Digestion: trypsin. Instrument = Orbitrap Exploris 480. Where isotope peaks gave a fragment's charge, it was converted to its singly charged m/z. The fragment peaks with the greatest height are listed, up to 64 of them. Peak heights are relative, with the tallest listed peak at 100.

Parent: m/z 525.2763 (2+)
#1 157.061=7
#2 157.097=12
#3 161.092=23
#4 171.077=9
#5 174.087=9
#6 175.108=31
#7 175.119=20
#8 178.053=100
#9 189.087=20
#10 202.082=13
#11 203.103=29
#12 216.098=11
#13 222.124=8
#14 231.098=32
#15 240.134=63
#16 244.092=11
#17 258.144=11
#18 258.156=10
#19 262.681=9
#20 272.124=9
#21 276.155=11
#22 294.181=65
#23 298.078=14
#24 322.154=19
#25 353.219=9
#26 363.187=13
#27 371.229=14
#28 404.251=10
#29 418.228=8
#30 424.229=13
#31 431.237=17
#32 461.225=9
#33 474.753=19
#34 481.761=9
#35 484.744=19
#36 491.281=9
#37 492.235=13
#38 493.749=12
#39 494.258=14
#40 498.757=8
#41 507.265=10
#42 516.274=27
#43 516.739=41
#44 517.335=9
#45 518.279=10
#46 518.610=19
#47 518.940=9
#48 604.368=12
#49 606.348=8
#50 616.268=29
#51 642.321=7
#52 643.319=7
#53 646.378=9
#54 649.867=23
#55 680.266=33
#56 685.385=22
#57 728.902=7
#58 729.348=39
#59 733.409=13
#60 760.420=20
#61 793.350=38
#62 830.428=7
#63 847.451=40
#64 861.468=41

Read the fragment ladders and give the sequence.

The precursor, m/z 525.2763 with charge state 2+, has neutral mass 1048.538 Da.

Reading the y ions from the C-terminus, with water plus a proton (19.018) as the start:
y2 276.155: +257.137 = a gap (could be E + K, or R + T, in either order)
y3 363.187: +87.032 = S
y4 491.281: +128.094 = K
y5 604.368: +113.087 = L/I
y6 733.409: +129.041 = E
y7 847.451: +114.042 = N
Between the last y ion and the whole peptide (MH+): 202.09 = a gap (could be A + M, or T + T, in either order)

What the steps support is <gap 202.09>NELKS<gap 257.137>; they leave the rest open. Each L may be isoleucine.

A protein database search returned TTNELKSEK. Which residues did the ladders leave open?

- TT: calculated 202.095, observed 202.09
- EK: calculated 257.138, observed 257.137
Calculated mass 1048.540 Da; observed 1048.538 Da.

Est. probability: 99%
Peak assignments: 847.451 = y7; 175.108 = a2; 203.103 = b2; 516.274 = prec-H2O++; 474.753 = y8++; 424.229 = y7++; 363.187 = y3; 733.409 = y6; 604.368 = y5; 276.155 = y2; 258.144 = y2-H2O; 491.281 = y4; 830.428 = y7-NH3